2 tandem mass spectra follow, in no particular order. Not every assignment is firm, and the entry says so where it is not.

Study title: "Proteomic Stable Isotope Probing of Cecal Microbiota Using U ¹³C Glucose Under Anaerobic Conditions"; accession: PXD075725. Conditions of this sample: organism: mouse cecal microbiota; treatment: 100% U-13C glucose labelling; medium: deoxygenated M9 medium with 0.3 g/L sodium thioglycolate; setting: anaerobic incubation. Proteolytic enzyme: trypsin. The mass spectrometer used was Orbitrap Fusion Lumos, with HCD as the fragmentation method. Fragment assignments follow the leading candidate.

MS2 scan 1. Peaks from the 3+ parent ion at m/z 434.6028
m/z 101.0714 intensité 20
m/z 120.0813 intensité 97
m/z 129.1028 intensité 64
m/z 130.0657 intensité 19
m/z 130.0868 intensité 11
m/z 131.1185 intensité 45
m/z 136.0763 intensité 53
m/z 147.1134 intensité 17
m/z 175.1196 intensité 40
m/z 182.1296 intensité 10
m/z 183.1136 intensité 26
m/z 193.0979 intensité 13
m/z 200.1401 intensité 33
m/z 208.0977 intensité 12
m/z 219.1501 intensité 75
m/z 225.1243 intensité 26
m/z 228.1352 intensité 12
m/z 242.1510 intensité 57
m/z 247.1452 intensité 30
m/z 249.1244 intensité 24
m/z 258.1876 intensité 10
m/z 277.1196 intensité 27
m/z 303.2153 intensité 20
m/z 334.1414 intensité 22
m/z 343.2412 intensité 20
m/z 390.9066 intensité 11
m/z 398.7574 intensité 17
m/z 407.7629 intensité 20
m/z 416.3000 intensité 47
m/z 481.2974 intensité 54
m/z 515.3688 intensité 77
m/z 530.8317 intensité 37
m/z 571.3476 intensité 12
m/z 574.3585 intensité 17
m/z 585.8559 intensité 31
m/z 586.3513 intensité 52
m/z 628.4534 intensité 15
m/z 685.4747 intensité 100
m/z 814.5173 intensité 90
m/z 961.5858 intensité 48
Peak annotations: 175.12 = y1, 303.22 = y2, 416.30 = y3, 515.37 = y4, 258.19 = y4^2+, 628.45 = y5, 685.47 = y6, 343.24 = y6^2+, 814.52 = y7, 407.76 = y7^2+, 961.59 = y8, 481.30 = y8^2+, 530.83 = y9^2+, 242.15 = b2, 200.14 = y3-NH3^2+, 398.76 = y7-H2O^2+, 585.86 = y10-H2O^2+, 586.35 = y10-NH3^2+, 225.12 = b2-NH3, 219.15 = int. VF-CO, 228.14 = int. QV, 247.15 = int. VF, 249.12 = int. FE-CO, 277.12 = int. FE, 334.14 = int. FEG, 101.07 = immonium Q, 120.08 = immonium F
Best hit: IQVFEGLVIKR
Chance of being right: 0.75
Next best: other, probability 0.25

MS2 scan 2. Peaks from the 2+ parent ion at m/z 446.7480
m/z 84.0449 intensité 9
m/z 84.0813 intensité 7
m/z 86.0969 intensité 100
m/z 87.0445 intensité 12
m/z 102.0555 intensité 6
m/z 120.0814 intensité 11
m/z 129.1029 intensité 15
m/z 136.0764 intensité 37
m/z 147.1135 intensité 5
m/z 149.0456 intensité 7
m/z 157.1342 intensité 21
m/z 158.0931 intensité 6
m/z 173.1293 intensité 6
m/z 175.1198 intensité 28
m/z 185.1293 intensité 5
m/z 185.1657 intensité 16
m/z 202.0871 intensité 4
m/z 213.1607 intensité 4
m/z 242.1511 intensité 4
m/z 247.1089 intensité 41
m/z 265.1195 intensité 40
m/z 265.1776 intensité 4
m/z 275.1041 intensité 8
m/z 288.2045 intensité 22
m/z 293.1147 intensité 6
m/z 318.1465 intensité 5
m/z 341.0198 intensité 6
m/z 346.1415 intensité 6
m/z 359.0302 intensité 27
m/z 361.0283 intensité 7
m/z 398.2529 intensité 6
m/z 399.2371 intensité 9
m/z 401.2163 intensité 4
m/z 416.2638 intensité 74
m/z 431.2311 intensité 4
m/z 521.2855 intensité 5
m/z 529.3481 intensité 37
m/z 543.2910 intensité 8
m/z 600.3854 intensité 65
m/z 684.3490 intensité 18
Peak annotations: 175.12 = y1, 288.20 = y2, 416.26 = y3, 529.35 = y4, 265.18 = y4^2+, 600.39 = y5, 293.11 = b2, 158.09 = y1-NH3, 398.25 = y3-H2O, 399.24 = y3-NH3, 275.10 = b2-H2O, 346.14 = b3-H2O, 102.06 = a1, 265.12 = a2, 157.13 = int. AL-CO, 185.13 = int. AL, 242.15 = int. LQ, 84.04 = immonium E-H2O, 86.10 = immonium L/I, 136.08 = immonium Y
Best hit: EYALQLR
Chance of being right: 0.50
Next best: EYAIQIR, probability 0.50
The sequence fits with Ile and with Leu.